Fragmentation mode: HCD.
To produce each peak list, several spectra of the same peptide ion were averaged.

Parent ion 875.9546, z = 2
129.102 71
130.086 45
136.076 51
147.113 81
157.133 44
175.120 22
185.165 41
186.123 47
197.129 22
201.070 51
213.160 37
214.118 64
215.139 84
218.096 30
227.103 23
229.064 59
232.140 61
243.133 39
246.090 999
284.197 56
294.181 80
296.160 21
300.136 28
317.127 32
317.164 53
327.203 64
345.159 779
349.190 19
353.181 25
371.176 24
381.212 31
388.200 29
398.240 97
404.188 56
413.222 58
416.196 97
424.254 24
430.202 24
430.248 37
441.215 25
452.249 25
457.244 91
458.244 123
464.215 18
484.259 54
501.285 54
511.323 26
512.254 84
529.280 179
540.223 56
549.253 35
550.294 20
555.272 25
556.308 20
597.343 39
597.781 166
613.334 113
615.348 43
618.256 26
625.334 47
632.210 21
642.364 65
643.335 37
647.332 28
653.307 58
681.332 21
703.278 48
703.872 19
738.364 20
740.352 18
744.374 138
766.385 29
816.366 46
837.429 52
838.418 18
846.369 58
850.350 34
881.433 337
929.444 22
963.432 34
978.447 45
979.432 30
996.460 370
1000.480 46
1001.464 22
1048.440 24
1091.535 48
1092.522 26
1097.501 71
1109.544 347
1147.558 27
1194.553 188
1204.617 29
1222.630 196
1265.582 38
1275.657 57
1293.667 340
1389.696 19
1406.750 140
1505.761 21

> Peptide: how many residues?
Peptide length = 15 residues.

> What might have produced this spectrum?
MNVIAILN(deam)HMGVYFK
ID confidence: 99%

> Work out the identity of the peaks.
b2	246.090
b3	345.159
y8	996.460
y9	1109.544
y11	1293.667
y7	881.433
y10	1222.630
b5	529.280
y12	1406.750
y6	744.374
b4	458.244
y5	613.334
internal NVIA	398.240
y3	457.244
b5-NH3	512.254
y1	147.113
y2	294.181
y1-H2O	129.102
b6	642.364
internal NV	214.118
internal NVI	327.203
b2-NH3	229.064
internal VIA	284.197
a5	501.285
a3	317.164
Imm-Y	136.076
internal NV-CO	186.123
b6-NH3	625.334
y1-NH3	130.086
internal VI-CO	185.165
a4	430.248
internal VI	213.160
a2	218.096
y8-NH3	979.432
y11++	647.332
y9-NH3	1092.522
y9++	555.272
y4	556.308
y12++	703.872

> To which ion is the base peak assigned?
That's b2 at m/z 246.090, in other words the first 2 residues (MN), charge 1+.